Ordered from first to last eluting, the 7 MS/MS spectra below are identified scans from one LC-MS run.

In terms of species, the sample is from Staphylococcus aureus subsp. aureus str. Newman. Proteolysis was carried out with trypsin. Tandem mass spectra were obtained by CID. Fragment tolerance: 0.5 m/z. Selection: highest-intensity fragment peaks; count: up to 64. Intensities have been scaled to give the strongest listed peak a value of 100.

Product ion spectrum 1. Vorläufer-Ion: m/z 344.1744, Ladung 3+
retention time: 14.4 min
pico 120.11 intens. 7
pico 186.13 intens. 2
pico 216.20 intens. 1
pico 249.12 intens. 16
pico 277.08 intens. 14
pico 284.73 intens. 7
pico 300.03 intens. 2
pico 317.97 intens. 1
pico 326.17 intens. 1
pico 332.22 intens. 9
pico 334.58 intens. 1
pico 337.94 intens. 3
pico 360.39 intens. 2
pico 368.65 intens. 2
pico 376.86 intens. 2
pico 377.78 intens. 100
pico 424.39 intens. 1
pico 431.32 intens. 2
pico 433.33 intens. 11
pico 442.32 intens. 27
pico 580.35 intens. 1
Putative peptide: FEGEHGAKR 0.99
PTMs: none
Chemical formula: C44H67N15O14
Backbone bonds with an ion: 4 of 8
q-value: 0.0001
Protein match: Enolase (eno, A6QF85)
Protein's organism: Staphylococcus aureus
Assignments:
pico 120.11 intens. 7 "unassigned"
pico 186.13 intens. 2 "unassigned"
pico 216.20 intens. 1 "unassigned"
pico 249.12 intens. 16 "a2"
pico 277.08 intens. 14 "b2"
pico 284.73 intens. 7 "y5^2+"
pico 300.03 intens. 2 "unassigned"
pico 317.97 intens. 1 "unassigned"
pico 326.17 intens. 1 "unassigned"
pico 332.22 intens. 9 "unassigned"
pico 334.58 intens. 1 "unassigned"
pico 337.94 intens. 3 "unassigned"
pico 360.39 intens. 2 "unassigned"
pico 368.65 intens. 2 "unassigned"
pico 376.86 intens. 2 "unassigned"
pico 377.78 intens. 100 "y7^2+"
pico 424.39 intens. 1 "unassigned"
pico 431.32 intens. 2 "y4"
pico 433.33 intens. 11 "y8-H2O^2+"
pico 442.32 intens. 27 "y8^2+"
pico 580.35 intens. 1 "unassigned"

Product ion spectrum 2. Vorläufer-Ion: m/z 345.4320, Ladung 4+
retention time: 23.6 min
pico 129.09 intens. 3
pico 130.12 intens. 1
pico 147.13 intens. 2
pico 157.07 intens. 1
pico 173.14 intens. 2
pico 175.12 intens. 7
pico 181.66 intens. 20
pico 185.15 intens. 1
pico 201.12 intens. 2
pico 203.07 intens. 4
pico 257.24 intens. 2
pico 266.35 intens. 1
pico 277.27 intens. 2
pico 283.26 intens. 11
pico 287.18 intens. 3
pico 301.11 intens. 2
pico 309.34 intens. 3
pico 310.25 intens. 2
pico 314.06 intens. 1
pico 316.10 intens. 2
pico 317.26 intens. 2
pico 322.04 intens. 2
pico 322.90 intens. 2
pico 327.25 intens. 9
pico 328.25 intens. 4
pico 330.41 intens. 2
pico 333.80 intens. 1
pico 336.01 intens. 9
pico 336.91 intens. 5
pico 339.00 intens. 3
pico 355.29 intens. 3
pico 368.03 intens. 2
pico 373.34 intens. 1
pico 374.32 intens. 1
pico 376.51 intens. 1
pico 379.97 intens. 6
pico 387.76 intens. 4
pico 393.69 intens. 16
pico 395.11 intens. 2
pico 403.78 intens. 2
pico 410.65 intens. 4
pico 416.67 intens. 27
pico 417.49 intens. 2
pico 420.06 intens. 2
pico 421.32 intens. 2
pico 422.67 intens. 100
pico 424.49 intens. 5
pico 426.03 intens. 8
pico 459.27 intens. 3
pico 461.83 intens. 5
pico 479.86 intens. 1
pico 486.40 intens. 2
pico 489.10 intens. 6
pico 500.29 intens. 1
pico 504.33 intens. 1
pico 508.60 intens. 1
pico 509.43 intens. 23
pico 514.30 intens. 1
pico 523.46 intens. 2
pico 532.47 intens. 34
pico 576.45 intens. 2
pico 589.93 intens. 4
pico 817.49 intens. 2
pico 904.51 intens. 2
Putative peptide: ISDSEIKEDSKK 0.99
PTMs: none
Chemical formula: C57H99N15O24
Backbone bonds with an ion: 6 of 11
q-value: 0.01
Protein match: Foldase protein PrsA (prsA, A6QI23)
Protein's organism: Staphylococcus aureus
Assignments:
pico 129.09 intens. 3 "unassigned"
pico 130.12 intens. 1 "unassigned"
pico 147.13 intens. 2 "unassigned"
pico 157.07 intens. 1 "unassigned"
pico 173.14 intens. 2 "a2"
pico 175.12 intens. 7 "unassigned"
pico 181.66 intens. 20 "y3^2+"
pico 185.15 intens. 1 "unassigned"
pico 201.12 intens. 2 "b2"
pico 203.07 intens. 4 "unassigned"
pico 257.24 intens. 2 "y2-H2O"
pico 266.35 intens. 1 "unassigned"
pico 277.27 intens. 2 "unassigned"
pico 283.26 intens. 11 "y7^3+"
pico 287.18 intens. 3 "unassigned"
pico 301.11 intens. 2 "unassigned"
pico 309.34 intens. 3 "unassigned"
pico 310.25 intens. 2 "unassigned"
pico 314.06 intens. 1 "unassigned"
pico 316.10 intens. 2 "unassigned"
pico 317.26 intens. 2 "unassigned"
pico 322.04 intens. 2 "unassigned"
pico 322.90 intens. 2 "unassigned"
pico 327.25 intens. 9 "unassigned"
pico 328.25 intens. 4 "unassigned"
pico 330.41 intens. 2 "unassigned"
pico 333.80 intens. 1 "unassigned"
pico 336.01 intens. 9 "unassigned"
pico 336.91 intens. 5 "unassigned"
pico 339.00 intens. 3 "unassigned"
pico 355.29 intens. 3 "unassigned"
pico 368.03 intens. 2 "unassigned"
pico 373.34 intens. 1 "unassigned"
pico 374.32 intens. 1 "unassigned"
pico 376.51 intens. 1 "unassigned"
pico 379.97 intens. 6 "unassigned"
pico 387.76 intens. 4 "unassigned"
pico 393.69 intens. 16 "y10^3+"
pico 395.11 intens. 2 "unassigned"
pico 403.78 intens. 2 "unassigned"
pico 410.65 intens. 4 "unassigned"
pico 416.67 intens. 27 "y11-H2O^3+"
pico 417.49 intens. 2 "unassigned"
pico 420.06 intens. 2 "unassigned"
pico 421.32 intens. 2 "unassigned"
pico 422.67 intens. 100 "y11^3+"
pico 424.49 intens. 5 "y7^2+"
pico 426.03 intens. 8 "unassigned"
pico 459.27 intens. 3 "y4-H2O"
pico 461.83 intens. 5 "unassigned"
pico 479.86 intens. 1 "unassigned"
pico 486.40 intens. 2 "unassigned"
pico 489.10 intens. 6 "y8^2+"
pico 500.29 intens. 1 "unassigned"
pico 504.33 intens. 1 "unassigned"
pico 508.60 intens. 1 "unassigned"
pico 509.43 intens. 23 "b9^2+"
pico 514.30 intens. 1 "unassigned"
pico 523.46 intens. 2 "unassigned"
pico 532.47 intens. 34 "y9^2+"
pico 576.45 intens. 2 "unassigned"
pico 589.93 intens. 4 "y10^2+"
pico 817.49 intens. 2 "unassigned"
pico 904.51 intens. 2 "unassigned"

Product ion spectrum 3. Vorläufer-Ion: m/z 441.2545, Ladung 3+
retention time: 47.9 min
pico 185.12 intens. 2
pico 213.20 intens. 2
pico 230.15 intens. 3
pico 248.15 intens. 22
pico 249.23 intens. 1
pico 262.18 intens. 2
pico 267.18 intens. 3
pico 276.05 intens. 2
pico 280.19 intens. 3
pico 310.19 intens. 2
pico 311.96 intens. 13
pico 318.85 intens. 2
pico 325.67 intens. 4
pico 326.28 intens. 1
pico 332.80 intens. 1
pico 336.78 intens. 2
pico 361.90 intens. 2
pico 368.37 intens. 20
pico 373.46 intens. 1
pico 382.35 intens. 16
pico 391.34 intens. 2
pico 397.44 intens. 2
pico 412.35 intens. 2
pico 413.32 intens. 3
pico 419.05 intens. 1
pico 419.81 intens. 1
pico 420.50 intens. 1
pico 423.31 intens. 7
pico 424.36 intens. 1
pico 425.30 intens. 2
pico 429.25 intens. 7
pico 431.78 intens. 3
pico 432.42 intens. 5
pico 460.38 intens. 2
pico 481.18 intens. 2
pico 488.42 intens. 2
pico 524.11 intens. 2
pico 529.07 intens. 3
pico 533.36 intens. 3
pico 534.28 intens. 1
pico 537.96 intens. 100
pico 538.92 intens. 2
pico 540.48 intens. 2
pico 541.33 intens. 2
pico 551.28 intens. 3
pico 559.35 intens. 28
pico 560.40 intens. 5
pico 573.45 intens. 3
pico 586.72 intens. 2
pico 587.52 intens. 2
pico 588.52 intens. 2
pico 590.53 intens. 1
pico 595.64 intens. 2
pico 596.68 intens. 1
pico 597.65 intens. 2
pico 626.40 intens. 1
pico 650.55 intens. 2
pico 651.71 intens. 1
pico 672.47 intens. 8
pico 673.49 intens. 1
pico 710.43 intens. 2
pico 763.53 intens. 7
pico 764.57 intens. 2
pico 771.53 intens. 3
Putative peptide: HGDKIVLPVDTK 0.99
PTMs: none
Chemical formula: C59H100N16O18
Backbone bonds with an ion: 5 of 11
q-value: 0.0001
Protein match: Phosphoglycerate kinase (pgk, A6QF82)
Protein's organism: Staphylococcus aureus
Assignments:
pico 185.12 intens. 2 "unassigned"
pico 213.20 intens. 2 "unassigned"
pico 230.15 intens. 3 "unassigned"
pico 248.15 intens. 22 "y2"
pico 249.23 intens. 1 "unassigned"
pico 262.18 intens. 2 "unassigned"
pico 267.18 intens. 3 "unassigned"
pico 276.05 intens. 2 "unassigned"
pico 280.19 intens. 3 "y5^2+"
pico 310.19 intens. 2 "b3"
pico 311.96 intens. 13 "unassigned"
pico 318.85 intens. 2 "unassigned"
pico 325.67 intens. 4 "b6^2+"
pico 326.28 intens. 1 "unassigned"
pico 332.80 intens. 1 "unassigned"
pico 336.78 intens. 2 "y6^2+"
pico 361.90 intens. 2 "unassigned"
pico 368.37 intens. 20 "unassigned"
pico 373.46 intens. 1 "unassigned"
pico 382.35 intens. 16 "b7^2+"
pico 391.34 intens. 2 "unassigned"
pico 397.44 intens. 2 "unassigned"
pico 412.35 intens. 2 "unassigned"
pico 413.32 intens. 3 "unassigned"
pico 419.05 intens. 1 "unassigned"
pico 419.81 intens. 1 "unassigned"
pico 420.50 intens. 1 "unassigned"
pico 423.31 intens. 7 "unassigned"
pico 424.36 intens. 1 "unassigned"
pico 425.30 intens. 2 "unassigned"
pico 429.25 intens. 7 "unassigned"
pico 431.78 intens. 3 "unassigned"
pico 432.42 intens. 5 "unassigned"
pico 460.38 intens. 2 "unassigned"
pico 481.18 intens. 2 "unassigned"
pico 488.42 intens. 2 "unassigned"
pico 524.11 intens. 2 "unassigned"
pico 529.07 intens. 3 "unassigned"
pico 533.36 intens. 3 "b5-H2O"
pico 534.28 intens. 1 "b5-H2O M+1"
pico 537.96 intens. 100 "b10^2+"
pico 538.92 intens. 2 "unassigned"
pico 540.48 intens. 2 "unassigned"
pico 541.33 intens. 2 "unassigned"
pico 551.28 intens. 3 "b5"
pico 559.35 intens. 28 "y5"
pico 560.40 intens. 5 "y5 M+1"
pico 573.45 intens. 3 "unassigned"
pico 586.72 intens. 2 "unassigned"
pico 587.52 intens. 2 "unassigned"
pico 588.52 intens. 2 "unassigned"
pico 590.53 intens. 1 "unassigned"
pico 595.64 intens. 2 "unassigned"
pico 596.68 intens. 1 "unassigned"
pico 597.65 intens. 2 "unassigned"
pico 626.40 intens. 1 "unassigned"
pico 650.55 intens. 2 "b6"
pico 651.71 intens. 1 "b6 M+1"
pico 672.47 intens. 8 "y6"
pico 673.49 intens. 1 "y6 M+1"
pico 710.43 intens. 2 "unassigned"
pico 763.53 intens. 7 "b7"
pico 764.57 intens. 2 "b7 M+1"
pico 771.53 intens. 3 "y7"

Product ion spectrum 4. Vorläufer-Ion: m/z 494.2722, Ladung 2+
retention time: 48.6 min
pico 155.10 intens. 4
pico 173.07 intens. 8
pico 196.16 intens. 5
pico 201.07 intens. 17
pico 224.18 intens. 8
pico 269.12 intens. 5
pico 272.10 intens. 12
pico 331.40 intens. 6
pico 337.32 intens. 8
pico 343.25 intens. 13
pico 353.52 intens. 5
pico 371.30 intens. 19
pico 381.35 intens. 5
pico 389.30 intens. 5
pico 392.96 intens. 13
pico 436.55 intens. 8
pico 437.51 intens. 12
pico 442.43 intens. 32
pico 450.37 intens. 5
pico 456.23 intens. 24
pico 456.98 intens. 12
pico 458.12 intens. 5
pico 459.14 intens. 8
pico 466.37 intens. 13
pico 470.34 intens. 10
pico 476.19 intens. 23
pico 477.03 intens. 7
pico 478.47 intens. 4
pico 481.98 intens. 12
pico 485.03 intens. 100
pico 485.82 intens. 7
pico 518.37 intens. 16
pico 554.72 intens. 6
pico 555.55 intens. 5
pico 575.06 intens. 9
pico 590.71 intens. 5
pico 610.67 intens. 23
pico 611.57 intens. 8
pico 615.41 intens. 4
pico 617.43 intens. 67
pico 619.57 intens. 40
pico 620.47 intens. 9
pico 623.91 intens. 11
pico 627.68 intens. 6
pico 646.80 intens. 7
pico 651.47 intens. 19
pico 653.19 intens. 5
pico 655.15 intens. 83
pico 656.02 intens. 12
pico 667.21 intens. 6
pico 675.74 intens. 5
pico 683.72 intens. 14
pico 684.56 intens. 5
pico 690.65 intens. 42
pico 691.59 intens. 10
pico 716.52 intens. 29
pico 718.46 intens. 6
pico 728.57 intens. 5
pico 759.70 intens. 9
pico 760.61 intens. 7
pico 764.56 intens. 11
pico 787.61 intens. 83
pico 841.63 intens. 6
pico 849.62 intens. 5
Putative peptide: AEAVVEEIK 0.99
PTMs: none
Chemical formula: C43H74N10O16
Backbone bonds with an ion: 7 of 8
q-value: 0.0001
Protein match: 3-oxoacyl-[acyl-carrier-protein] reductase FabG (fabG, P0A0H9)
Protein's organism: Staphylococcus aureus
Assignments:
pico 155.10 intens. 4 "unassigned"
pico 173.07 intens. 8 "unassigned"
pico 196.16 intens. 5 "unassigned"
pico 201.07 intens. 17 "b2"
pico 224.18 intens. 8 "unassigned"
pico 269.12 intens. 5 "unassigned"
pico 272.10 intens. 12 "b3"
pico 331.40 intens. 6 "unassigned"
pico 337.32 intens. 8 "unassigned"
pico 343.25 intens. 13 "a4"
pico 353.52 intens. 5 "unassigned"
pico 371.30 intens. 19 "b4"
pico 381.35 intens. 5 "unassigned"
pico 389.30 intens. 5 "y3"
pico 392.96 intens. 13 "unassigned"
pico 436.55 intens. 8 "unassigned"
pico 437.51 intens. 12 "unassigned"
pico 442.43 intens. 32 "unassigned"
pico 450.37 intens. 5 "unassigned"
pico 456.23 intens. 24 "unassigned"
pico 456.98 intens. 12 "unassigned"
pico 458.12 intens. 5 "unassigned"
pico 459.14 intens. 8 "unassigned"
pico 466.37 intens. 13 "unassigned"
pico 470.34 intens. 10 "b5"
pico 476.19 intens. 23 "unassigned"
pico 477.03 intens. 7 "unassigned"
pico 478.47 intens. 4 "unassigned"
pico 481.98 intens. 12 "unassigned"
pico 485.03 intens. 100 "precursor-H2O^2+"
pico 485.82 intens. 7 "unassigned"
pico 518.37 intens. 16 "y4"
pico 554.72 intens. 6 "unassigned"
pico 555.55 intens. 5 "unassigned"
pico 575.06 intens. 9 "unassigned"
pico 590.71 intens. 5 "unassigned"
pico 610.67 intens. 23 "unassigned"
pico 611.57 intens. 8 "unassigned"
pico 615.41 intens. 4 "unassigned"
pico 617.43 intens. 67 "y5"
pico 619.57 intens. 40 "unassigned"
pico 620.47 intens. 9 "unassigned"
pico 623.91 intens. 11 "unassigned"
pico 627.68 intens. 6 "unassigned"
pico 646.80 intens. 7 "unassigned"
pico 651.47 intens. 19 "unassigned"
pico 653.19 intens. 5 "unassigned"
pico 655.15 intens. 83 "unassigned"
pico 656.02 intens. 12 "unassigned"
pico 667.21 intens. 6 "unassigned"
pico 675.74 intens. 5 "unassigned"
pico 683.72 intens. 14 "unassigned"
pico 684.56 intens. 5 "unassigned"
pico 690.65 intens. 42 "unassigned"
pico 691.59 intens. 10 "unassigned"
pico 716.52 intens. 29 "y6"
pico 718.46 intens. 6 "unassigned"
pico 728.57 intens. 5 "b7"
pico 759.70 intens. 9 "unassigned"
pico 760.61 intens. 7 "unassigned"
pico 764.56 intens. 11 "unassigned"
pico 787.61 intens. 83 "y7"
pico 841.63 intens. 6 "b8"
pico 849.62 intens. 5 "unassigned"

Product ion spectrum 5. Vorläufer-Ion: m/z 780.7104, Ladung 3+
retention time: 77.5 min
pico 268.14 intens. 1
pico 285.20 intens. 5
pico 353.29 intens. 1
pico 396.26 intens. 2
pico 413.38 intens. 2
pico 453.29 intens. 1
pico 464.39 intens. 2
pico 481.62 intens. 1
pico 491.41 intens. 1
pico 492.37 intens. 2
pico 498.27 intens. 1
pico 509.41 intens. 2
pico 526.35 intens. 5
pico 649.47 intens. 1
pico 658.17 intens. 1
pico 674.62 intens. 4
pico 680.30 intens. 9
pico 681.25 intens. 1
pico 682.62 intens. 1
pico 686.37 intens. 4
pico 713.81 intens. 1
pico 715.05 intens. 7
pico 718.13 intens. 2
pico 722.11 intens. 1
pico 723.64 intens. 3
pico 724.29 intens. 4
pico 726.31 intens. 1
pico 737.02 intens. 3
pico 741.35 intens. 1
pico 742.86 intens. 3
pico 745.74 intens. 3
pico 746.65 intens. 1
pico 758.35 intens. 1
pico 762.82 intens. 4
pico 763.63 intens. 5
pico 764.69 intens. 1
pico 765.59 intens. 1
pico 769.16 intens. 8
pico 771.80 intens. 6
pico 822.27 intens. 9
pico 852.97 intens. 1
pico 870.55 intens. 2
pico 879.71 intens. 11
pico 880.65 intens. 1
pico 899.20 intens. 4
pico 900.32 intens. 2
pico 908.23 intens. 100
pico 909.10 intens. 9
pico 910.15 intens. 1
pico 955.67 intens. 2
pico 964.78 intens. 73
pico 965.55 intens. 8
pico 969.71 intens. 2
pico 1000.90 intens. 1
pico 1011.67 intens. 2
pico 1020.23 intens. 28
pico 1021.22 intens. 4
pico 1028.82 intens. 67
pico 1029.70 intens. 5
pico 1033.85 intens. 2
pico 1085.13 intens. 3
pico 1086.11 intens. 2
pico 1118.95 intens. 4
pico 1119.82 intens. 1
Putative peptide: NGLQLGDTLNC(+57.02)SGAESYKEGVK 0.90
PTMs: carbamidomethylation on C11
Chemical formula: C97H158N28O37S
Backbone bonds with an ion: 8 of 21
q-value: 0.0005
Protein match: Catabolite control protein A (ccpA, P67655)
Protein's organism: Staphylococcus aureus
Assignments:
pico 268.14 intens. 1 "unassigned"
pico 285.20 intens. 5 "unassigned"
pico 353.29 intens. 1 "unassigned"
pico 396.26 intens. 2 "b4-NH3"
pico 413.38 intens. 2 "unassigned"
pico 453.29 intens. 1 "unassigned"
pico 464.39 intens. 2 "unassigned"
pico 481.62 intens. 1 "unassigned"
pico 491.41 intens. 1 "unassigned"
pico 492.37 intens. 2 "unassigned"
pico 498.27 intens. 1 "unassigned"
pico 509.41 intens. 2 "b5-NH3"
pico 526.35 intens. 5 "b5"
pico 649.47 intens. 1 "unassigned"
pico 658.17 intens. 1 "unassigned"
pico 674.62 intens. 4 "unassigned"
pico 680.30 intens. 9 "b7-H2O or y19-H2O^3+"
pico 681.25 intens. 1 "unassigned"
pico 682.62 intens. 1 "unassigned"
pico 686.37 intens. 4 "unassigned"
pico 713.81 intens. 1 "unassigned"
pico 715.05 intens. 7 "y13^2+"
pico 718.13 intens. 2 "unassigned"
pico 722.11 intens. 1 "unassigned"
pico 723.64 intens. 3 "unassigned"
pico 724.29 intens. 4 "unassigned"
pico 726.31 intens. 1 "unassigned"
pico 737.02 intens. 3 "unassigned"
pico 741.35 intens. 1 "unassigned"
pico 742.86 intens. 3 "y21^3+"
pico 745.74 intens. 3 "unassigned"
pico 746.65 intens. 1 "unassigned"
pico 758.35 intens. 1 "unassigned"
pico 762.82 intens. 4 "unassigned"
pico 763.63 intens. 5 "unassigned"
pico 764.69 intens. 1 "unassigned"
pico 765.59 intens. 1 "unassigned"
pico 769.16 intens. 8 "unassigned"
pico 771.80 intens. 6 "unassigned"
pico 822.27 intens. 9 "y15^2+"
pico 852.97 intens. 1 "unassigned"
pico 870.55 intens. 2 "unassigned"
pico 879.71 intens. 11 "y16^2+"
pico 880.65 intens. 1 "unassigned"
pico 899.20 intens. 4 "unassigned"
pico 900.32 intens. 2 "unassigned"
pico 908.23 intens. 100 "y17^2+"
pico 909.10 intens. 9 "unassigned"
pico 910.15 intens. 1 "unassigned"
pico 955.67 intens. 2 "unassigned"
pico 964.78 intens. 73 "y18^2+"
pico 965.55 intens. 8 "unassigned"
pico 969.71 intens. 2 "unassigned"
pico 1000.90 intens. 1 "unassigned"
pico 1011.67 intens. 2 "unassigned"
pico 1020.23 intens. 28 "unassigned"
pico 1021.22 intens. 4 "unassigned"
pico 1028.82 intens. 67 "y19^2+"
pico 1029.70 intens. 5 "unassigned"
pico 1033.85 intens. 2 "unassigned"
pico 1085.13 intens. 3 "y20^2+"
pico 1086.11 intens. 2 "unassigned"
pico 1118.95 intens. 4 "unassigned"
pico 1119.82 intens. 1 "unassigned"

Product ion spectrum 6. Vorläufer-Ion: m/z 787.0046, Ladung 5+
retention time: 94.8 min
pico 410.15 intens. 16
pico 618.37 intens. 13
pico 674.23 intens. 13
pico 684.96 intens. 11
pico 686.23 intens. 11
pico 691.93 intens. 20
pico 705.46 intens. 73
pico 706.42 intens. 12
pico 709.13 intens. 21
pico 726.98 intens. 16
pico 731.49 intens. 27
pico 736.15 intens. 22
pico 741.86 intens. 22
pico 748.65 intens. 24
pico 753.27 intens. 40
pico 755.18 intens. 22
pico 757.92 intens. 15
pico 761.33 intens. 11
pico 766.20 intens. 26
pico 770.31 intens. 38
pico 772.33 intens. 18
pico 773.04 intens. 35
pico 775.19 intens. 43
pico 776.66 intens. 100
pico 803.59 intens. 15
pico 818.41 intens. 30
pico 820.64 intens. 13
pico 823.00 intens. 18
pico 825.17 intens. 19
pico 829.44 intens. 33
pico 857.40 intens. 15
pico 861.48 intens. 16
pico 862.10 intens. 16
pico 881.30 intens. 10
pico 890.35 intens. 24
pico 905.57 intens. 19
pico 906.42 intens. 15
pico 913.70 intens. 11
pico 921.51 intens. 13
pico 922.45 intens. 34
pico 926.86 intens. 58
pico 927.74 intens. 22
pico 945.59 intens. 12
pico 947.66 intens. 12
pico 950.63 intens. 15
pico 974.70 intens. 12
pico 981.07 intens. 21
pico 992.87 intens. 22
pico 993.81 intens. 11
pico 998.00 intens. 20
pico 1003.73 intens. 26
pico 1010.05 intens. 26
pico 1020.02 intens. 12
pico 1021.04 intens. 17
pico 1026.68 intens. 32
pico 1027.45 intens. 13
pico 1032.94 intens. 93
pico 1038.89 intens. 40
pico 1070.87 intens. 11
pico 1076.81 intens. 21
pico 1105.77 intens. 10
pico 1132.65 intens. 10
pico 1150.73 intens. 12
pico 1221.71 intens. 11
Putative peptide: EVFIHLTDKSETIRPELSNASDKVASASSLSQDEVK 0.90
PTMs: none
Chemical formula: C168H276N46O62
Backbone bonds with an ion: 7 of 35
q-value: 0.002
Protein match: HTH-type transcriptional regulator MgrA (mgrA, P0C1S0)
Protein's organism: Staphylococcus aureus
Assignments:
pico 410.15 intens. 16 "unassigned"
pico 618.37 intens. 13 "y5"
pico 674.23 intens. 13 "unassigned"
pico 684.96 intens. 11 "unassigned"
pico 686.23 intens. 11 "unassigned"
pico 691.93 intens. 20 "unassigned"
pico 705.46 intens. 73 "y6"
pico 706.42 intens. 12 "y6 M+1"
pico 709.13 intens. 21 "unassigned"
pico 726.98 intens. 16 "unassigned"
pico 731.49 intens. 27 "unassigned"
pico 736.15 intens. 22 "unassigned"
pico 741.86 intens. 22 "unassigned"
pico 748.65 intens. 24 "unassigned"
pico 753.27 intens. 40 "unassigned"
pico 755.18 intens. 22 "unassigned"
pico 757.92 intens. 15 "unassigned"
pico 761.33 intens. 11 "unassigned"
pico 766.20 intens. 26 "unassigned"
pico 770.31 intens. 38 "unassigned"
pico 772.33 intens. 18 "unassigned"
pico 773.04 intens. 35 "unassigned"
pico 775.19 intens. 43 "unassigned"
pico 776.66 intens. 100 "unassigned"
pico 803.59 intens. 15 "unassigned"
pico 818.41 intens. 30 "y7"
pico 820.64 intens. 13 "unassigned"
pico 823.00 intens. 18 "unassigned"
pico 825.17 intens. 19 "unassigned"
pico 829.44 intens. 33 "unassigned"
pico 857.40 intens. 15 "unassigned"
pico 861.48 intens. 16 "unassigned"
pico 862.10 intens. 16 "unassigned"
pico 881.30 intens. 10 "unassigned"
pico 890.35 intens. 24 "unassigned"
pico 905.57 intens. 19 "y8"
pico 906.42 intens. 15 "unassigned"
pico 913.70 intens. 11 "unassigned"
pico 921.51 intens. 13 "unassigned"
pico 922.45 intens. 34 "unassigned"
pico 926.86 intens. 58 "unassigned"
pico 927.74 intens. 22 "unassigned"
pico 945.59 intens. 12 "unassigned"
pico 947.66 intens. 12 "unassigned"
pico 950.63 intens. 15 "unassigned"
pico 974.70 intens. 12 "unassigned"
pico 981.07 intens. 21 "unassigned"
pico 992.87 intens. 22 "unassigned"
pico 993.81 intens. 11 "unassigned"
pico 998.00 intens. 20 "unassigned"
pico 1003.73 intens. 26 "unassigned"
pico 1010.05 intens. 26 "unassigned"
pico 1020.02 intens. 12 "unassigned"
pico 1021.04 intens. 17 "unassigned"
pico 1026.68 intens. 32 "unassigned"
pico 1027.45 intens. 13 "unassigned"
pico 1032.94 intens. 93 "unassigned"
pico 1038.89 intens. 40 "b29^3+"
pico 1070.87 intens. 11 "unassigned"
pico 1076.81 intens. 21 "unassigned"
pico 1105.77 intens. 10 "b19^2+"
pico 1132.65 intens. 10 "unassigned"
pico 1150.73 intens. 12 "y11"
pico 1221.71 intens. 11 "y12"

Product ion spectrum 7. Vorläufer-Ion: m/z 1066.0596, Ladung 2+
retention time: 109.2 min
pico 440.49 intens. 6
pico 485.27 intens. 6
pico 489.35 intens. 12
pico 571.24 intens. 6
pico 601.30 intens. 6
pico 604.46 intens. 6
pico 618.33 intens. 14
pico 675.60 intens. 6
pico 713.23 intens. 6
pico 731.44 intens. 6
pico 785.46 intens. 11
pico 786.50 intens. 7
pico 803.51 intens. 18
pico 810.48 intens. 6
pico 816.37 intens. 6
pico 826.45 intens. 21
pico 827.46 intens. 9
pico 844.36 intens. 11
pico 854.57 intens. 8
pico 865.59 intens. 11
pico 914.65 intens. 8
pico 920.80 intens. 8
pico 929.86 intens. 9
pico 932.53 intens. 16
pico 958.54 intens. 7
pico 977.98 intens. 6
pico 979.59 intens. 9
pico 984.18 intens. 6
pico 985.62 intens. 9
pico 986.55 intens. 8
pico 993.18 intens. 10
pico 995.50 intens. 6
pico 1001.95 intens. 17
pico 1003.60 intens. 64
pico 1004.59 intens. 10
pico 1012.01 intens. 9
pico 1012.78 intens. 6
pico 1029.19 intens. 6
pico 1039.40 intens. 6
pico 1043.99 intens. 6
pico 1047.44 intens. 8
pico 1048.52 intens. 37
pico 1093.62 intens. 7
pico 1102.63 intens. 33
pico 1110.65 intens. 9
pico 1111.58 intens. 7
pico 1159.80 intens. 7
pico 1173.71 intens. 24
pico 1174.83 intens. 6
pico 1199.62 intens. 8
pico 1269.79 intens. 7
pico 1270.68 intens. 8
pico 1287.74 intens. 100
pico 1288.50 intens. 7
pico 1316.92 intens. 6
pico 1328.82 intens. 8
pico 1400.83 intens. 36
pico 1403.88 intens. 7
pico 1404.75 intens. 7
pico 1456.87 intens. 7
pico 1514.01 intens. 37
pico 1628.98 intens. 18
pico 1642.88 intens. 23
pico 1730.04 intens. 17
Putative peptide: (+42.01)-MNKTDLVNAVAEQADLTKK 0.95
PTMs: acetylation on the N-terminus
Chemical formula: C90H155N25O32S
Backbone bonds with an ion: 11 of 18
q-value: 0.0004
Protein match: HU family DNA-binding protein (D7S40_03100, A0A641ABM2)
Protein's organism: Staphylococcus aureus
Assignments:
pico 440.49 intens. 6 "unassigned"
pico 485.27 intens. 6 "unassigned"
pico 489.35 intens. 12 "y4"
pico 571.24 intens. 6 "unassigned"
pico 601.30 intens. 6 "unassigned"
pico 604.46 intens. 6 "y5"
pico 618.33 intens. 14 "unassigned"
pico 675.60 intens. 6 "y6"
pico 713.23 intens. 6 "unassigned"
pico 731.44 intens. 6 "unassigned"
pico 785.46 intens. 11 "y7-H2O"
pico 786.50 intens. 7 "unassigned"
pico 803.51 intens. 18 "y7"
pico 810.48 intens. 6 "unassigned"
pico 816.37 intens. 6 "unassigned"
pico 826.45 intens. 21 "b7-H2O"
pico 827.46 intens. 9 "unassigned"
pico 844.36 intens. 11 "b7"
pico 854.57 intens. 8 "unassigned"
pico 865.59 intens. 11 "unassigned"
pico 914.65 intens. 8 "unassigned"
pico 920.80 intens. 8 "unassigned"
pico 929.86 intens. 9 "unassigned"
pico 932.53 intens. 16 "y8"
pico 958.54 intens. 7 "b8"
pico 977.98 intens. 6 "unassigned"
pico 979.59 intens. 9 "y18^2+"
pico 984.18 intens. 6 "unassigned"
pico 985.62 intens. 9 "y9-H2O"
pico 986.55 intens. 8 "unassigned"
pico 993.18 intens. 10 "b18^2+"
pico 995.50 intens. 6 "unassigned"
pico 1001.95 intens. 17 "unassigned"
pico 1003.60 intens. 64 "y9"
pico 1004.59 intens. 10 "y9 M+1"
pico 1012.01 intens. 9 "unassigned"
pico 1012.78 intens. 6 "unassigned"
pico 1029.19 intens. 6 "unassigned"
pico 1039.40 intens. 6 "unassigned"
pico 1043.99 intens. 6 "unassigned"
pico 1047.44 intens. 8 "unassigned"
pico 1048.52 intens. 37 "unassigned"
pico 1093.62 intens. 7 "unassigned"
pico 1102.63 intens. 33 "y10"
pico 1110.65 intens. 9 "b10-H2O"
pico 1111.58 intens. 7 "unassigned"
pico 1159.80 intens. 7 "unassigned"
pico 1173.71 intens. 24 "y11"
pico 1174.83 intens. 6 "y11 M+1"
pico 1199.62 intens. 8 "b11"
pico 1269.79 intens. 7 "y12-H2O"
pico 1270.68 intens. 8 "y12-NH3"
pico 1287.74 intens. 100 "y12"
pico 1288.50 intens. 7 "unassigned"
pico 1316.92 intens. 6 "unassigned"
pico 1328.82 intens. 8 "b12"
pico 1400.83 intens. 36 "unassigned"
pico 1403.88 intens. 7 "unassigned"
pico 1404.75 intens. 7 "unassigned"
pico 1456.87 intens. 7 "b13"
pico 1514.01 intens. 37 "unassigned"
pico 1628.98 intens. 18 "unassigned"
pico 1642.88 intens. 23 "b15"
pico 1730.04 intens. 17 "unassigned"